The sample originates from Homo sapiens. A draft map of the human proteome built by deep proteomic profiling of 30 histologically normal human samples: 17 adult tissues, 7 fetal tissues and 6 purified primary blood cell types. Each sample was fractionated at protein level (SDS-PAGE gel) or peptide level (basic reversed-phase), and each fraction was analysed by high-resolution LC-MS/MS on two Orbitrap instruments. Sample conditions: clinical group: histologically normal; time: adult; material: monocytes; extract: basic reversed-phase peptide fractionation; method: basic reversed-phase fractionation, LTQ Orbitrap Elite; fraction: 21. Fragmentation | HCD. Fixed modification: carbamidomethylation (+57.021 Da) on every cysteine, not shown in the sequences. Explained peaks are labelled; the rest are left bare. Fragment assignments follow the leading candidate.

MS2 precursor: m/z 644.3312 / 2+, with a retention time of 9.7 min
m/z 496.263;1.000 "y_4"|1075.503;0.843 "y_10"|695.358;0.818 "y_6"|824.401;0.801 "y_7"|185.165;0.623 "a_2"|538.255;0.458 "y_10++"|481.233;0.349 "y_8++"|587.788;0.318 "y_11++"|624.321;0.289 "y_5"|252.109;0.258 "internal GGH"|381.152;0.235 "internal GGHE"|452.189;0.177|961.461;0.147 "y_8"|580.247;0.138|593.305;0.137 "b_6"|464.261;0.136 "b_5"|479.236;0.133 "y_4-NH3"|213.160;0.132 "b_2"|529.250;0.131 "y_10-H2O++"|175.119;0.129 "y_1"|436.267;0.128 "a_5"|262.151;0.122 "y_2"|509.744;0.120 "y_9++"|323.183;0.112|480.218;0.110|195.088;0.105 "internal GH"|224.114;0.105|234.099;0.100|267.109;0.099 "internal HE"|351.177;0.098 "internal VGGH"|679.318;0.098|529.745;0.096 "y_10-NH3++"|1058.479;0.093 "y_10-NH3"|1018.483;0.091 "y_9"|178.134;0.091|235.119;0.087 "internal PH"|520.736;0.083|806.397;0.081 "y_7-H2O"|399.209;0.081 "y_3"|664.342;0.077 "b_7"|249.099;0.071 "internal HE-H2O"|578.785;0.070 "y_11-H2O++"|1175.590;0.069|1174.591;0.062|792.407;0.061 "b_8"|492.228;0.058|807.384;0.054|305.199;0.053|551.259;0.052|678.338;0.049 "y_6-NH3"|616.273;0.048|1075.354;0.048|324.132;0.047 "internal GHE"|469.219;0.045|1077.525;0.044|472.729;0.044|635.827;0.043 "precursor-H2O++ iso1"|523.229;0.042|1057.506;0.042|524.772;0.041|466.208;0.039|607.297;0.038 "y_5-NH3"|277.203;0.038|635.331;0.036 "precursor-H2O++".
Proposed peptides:
- IVGGHEAQPHSR (confident, 99%)
Modified residues: none; Error: -0.1 ppm; Intensity explained: 83%; Backbone bonds with an ion: 11 of 11; Source protein: Myeloblastin (PRTN3, P24158); Taxon: Homo sapiens; Precursor neutral mass: 1286.648 Da